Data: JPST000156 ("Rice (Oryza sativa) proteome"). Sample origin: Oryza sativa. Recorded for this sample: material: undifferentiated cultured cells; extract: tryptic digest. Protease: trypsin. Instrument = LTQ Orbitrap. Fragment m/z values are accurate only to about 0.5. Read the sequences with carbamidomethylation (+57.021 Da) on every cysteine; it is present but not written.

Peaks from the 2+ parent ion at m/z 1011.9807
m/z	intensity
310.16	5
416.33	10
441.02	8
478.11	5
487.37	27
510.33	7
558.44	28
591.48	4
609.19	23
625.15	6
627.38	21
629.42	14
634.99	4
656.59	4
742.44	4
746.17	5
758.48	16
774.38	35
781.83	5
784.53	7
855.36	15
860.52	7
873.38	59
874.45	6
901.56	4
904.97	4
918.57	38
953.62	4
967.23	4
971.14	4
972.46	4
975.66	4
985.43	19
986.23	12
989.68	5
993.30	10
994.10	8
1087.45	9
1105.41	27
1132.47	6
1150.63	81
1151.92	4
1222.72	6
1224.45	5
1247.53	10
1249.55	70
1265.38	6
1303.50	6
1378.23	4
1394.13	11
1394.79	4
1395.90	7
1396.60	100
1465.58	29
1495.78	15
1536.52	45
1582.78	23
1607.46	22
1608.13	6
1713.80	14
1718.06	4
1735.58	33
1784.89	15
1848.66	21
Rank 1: THAMSVFVMTCEAAAQLR
ID confidence: 99%
Modifications: only the fixed ones | Molecular formula: C85H139N25O26S3 | Mass error: -0.8 ppm | Matched intensity: 82% | Backbone bonds with an ion: 15 of 17 | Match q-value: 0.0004 | Precursor neutral mass: 2021.947 Da | Residues the ladder does not order: T1-H2, M9-T10
Annotation: 1396.60 = y(12), 1150.63 = y(10), 1249.55 = y(11), 873.38 = b(8), 1536.52 = b(14), 918.57 = y(8), 774.38 = b(7), 1735.58 = b(16), 1465.58 = b(13), 558.44 = y(5), 487.37 = y(4), 1105.41 = b(10), 1582.78 = y(14), 609.19 = b(6)-H2O, 1607.46 = b(15), 1848.66 = b(17), 627.38 = b(6), 758.48 = y(7), 1784.89 = y(16), 855.36 = b(8)-H2O, 1495.78 = y(13), 629.42 = y(6), 1713.80 = y(15), 1247.53 = b(11)-H2O, 416.33 = y(3), 1087.45 = b(10)-H2O, 441.02 = b(4), 1132.47 = y(10)-H2O, 1265.38 = b(11), 874.45 = b(8) M+1, 746.17 = a(7), 310.16 = b(3), 1394.79 = b(12), 901.56 = y(8)-NH3